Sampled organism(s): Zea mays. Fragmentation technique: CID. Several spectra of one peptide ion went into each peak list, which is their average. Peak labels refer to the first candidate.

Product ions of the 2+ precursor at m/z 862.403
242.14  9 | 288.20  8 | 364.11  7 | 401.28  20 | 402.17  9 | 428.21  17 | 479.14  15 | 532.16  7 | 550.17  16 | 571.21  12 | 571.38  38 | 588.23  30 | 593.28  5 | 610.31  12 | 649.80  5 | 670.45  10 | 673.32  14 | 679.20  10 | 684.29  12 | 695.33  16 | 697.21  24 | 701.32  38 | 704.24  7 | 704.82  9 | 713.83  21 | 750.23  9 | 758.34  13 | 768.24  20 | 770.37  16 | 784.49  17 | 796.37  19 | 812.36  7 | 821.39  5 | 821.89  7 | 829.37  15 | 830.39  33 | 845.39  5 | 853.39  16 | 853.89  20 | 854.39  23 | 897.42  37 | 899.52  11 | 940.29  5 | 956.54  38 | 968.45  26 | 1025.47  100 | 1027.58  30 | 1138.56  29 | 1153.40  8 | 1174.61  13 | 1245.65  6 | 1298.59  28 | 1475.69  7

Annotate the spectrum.
288.20 y2 | 364.11 b3 | 401.28 y3 | 479.14 b4 | 532.16 b5-H2O | 550.17 b5 | 571.38 y5 | 670.45 y6 | 679.20 b6-H2O | 697.21 b6 | 704.24 b7-CH4SO | 750.23 b7-H2O | 768.24 b7 | 784.49 y7 | 830.39 p-CH4SO^2+ | 853.39 p-H2O^2+ | 853.89 p-H2O^2+ isotope | 854.39 p-H2O^2+ 2nd isotope | 899.52 y8 | 940.29 b9 | 956.54 y9 | 1027.58 y10 | 1153.40 b11 | 1174.61 y11 | 1245.65 y12 | 1475.69 y14

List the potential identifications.
TM(+15.99)DDAM(+15.99)AGDNVGLLLR (prob. 0.99)

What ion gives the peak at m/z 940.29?
For m/z 940.29, the assignment is b9: the first 9 residues (TMDDAMAGD), charge 1+.

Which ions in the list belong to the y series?
y2, y3, y5, y6, y7, y8, y9, y10, y11, y12 and y14.